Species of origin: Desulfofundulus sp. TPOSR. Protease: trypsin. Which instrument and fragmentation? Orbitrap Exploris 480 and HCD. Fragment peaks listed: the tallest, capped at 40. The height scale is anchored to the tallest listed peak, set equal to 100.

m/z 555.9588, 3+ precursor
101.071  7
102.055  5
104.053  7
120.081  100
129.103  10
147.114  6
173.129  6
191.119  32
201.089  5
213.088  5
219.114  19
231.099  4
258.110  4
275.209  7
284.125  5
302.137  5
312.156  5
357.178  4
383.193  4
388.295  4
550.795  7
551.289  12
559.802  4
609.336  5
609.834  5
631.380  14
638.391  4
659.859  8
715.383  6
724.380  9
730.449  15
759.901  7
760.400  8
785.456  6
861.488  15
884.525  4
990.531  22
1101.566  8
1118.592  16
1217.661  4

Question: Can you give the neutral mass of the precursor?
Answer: The m/z less the proton mass (1.00728), all multiplied by 3, is 1664.855 Da.

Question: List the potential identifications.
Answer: FAETVQEMVNELKK
Chance of being right: 0.99

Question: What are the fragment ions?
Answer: 120.081 = imm. F | 191.119 = a2 | 990.531 = y8 | 219.114 = b2 | 1118.592 = y9 | 730.449 = y6 | 861.488 = y7 | 631.380 = y5 | 551.289 = y9-NH3 2+ | 129.103 = y1-H2O | 724.380 = y12 2+ | 1101.566 = y9-NH3 | 659.859 = y11 2+ | 760.400 = y13 2+ isotope | 759.901 = y13 2+ | 101.071 = imm. Q | 104.053 = imm. M | 275.209 = y2 | 550.795 = y9-H2O 2+ | 147.114 = y1 | 609.834 = y10 2+ isotope | 102.055 = imm. E | 213.088 = internal ET-H2O | 609.336 = y10 2+ | 284.125 = internal AET-H2O | 302.137 = internal AET | 201.089 = internal AE | 388.295 = y3 | 1217.661 = y10 | 559.802 = y9 2+ | 357.178 = internal VQE | 231.099 = internal ET | 258.110 = internal QE

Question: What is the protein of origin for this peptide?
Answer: F420-non-reducing hydrogenase iron-sulfur subunit (SAMN02745219_00996, A0A1M6DTT7, Desulfofundulus thermosubterraneus), residues 14 to 27.

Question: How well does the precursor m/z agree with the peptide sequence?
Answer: That is an error of +6.1 ppm, since the calculated m/z is 555.9554.

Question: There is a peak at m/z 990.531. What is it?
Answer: That peak, m/z 990.531, is y8: the last 8 residues (EMVNELKK), charge 1+.

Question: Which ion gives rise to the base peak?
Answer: The identity of the m/z 120.081 peak is imm. F: the immonium ion of phenylalanine.